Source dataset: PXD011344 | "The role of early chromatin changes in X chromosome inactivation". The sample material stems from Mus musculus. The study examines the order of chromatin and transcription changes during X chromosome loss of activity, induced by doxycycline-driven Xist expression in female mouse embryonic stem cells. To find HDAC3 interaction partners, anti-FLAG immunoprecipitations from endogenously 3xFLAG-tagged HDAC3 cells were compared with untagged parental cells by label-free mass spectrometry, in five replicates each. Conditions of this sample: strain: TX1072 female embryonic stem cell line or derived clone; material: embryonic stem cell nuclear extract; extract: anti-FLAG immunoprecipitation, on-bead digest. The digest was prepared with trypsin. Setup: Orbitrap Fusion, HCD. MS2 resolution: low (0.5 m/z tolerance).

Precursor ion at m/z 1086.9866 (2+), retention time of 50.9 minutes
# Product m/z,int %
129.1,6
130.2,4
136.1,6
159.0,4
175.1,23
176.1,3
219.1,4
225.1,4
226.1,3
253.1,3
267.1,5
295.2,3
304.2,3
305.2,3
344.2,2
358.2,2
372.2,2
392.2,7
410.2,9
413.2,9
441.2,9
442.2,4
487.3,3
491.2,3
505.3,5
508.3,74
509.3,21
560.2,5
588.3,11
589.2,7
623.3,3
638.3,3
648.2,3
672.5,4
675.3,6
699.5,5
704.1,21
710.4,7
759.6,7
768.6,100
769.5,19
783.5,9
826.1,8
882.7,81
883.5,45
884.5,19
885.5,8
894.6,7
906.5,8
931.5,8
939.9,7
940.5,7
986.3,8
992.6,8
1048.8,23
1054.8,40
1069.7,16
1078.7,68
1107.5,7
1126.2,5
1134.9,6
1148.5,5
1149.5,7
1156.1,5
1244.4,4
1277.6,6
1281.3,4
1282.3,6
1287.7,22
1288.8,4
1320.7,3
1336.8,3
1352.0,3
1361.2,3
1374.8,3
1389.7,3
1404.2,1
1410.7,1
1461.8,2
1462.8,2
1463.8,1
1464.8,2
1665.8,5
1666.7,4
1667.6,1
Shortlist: {"YMDLDELQNQGRSDGFER": 0.99}
Calculated mass: 2171.9542 Da; Explained intensity: 44%; Bonds covered: 10 of 17; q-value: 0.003; Protein match: Ubiquitin carboxyl-terminal hydrolase 54 (Usp54, Q8BL06); Protein positions: 720-737; Protein's organism: Mus musculus; Order not shown by the fragments: Y1-M2, L7-R12, G15-F16
Peaks accounted for: y1 (175.1) | y2 (304.2) | y4 (508.3) | y5 (623.3) | y6 (710.4) | y12++ (704.1) | y13++ (768.6) | y14++ (826.1) | y15++ (882.7) | b2 (295.2) | b3 (410.2) | b5 (638.3) | b14 (1665.8) | y4-NH3 (491.2) | y8-NH3 (906.5) | y10-NH3 (1148.5) | y12-NH3 (1389.7) | b3-H2O (392.2) | b4-H2O (505.3) | a2 (267.1) | y4 isotope (509.3) | b14 isotope (1666.7)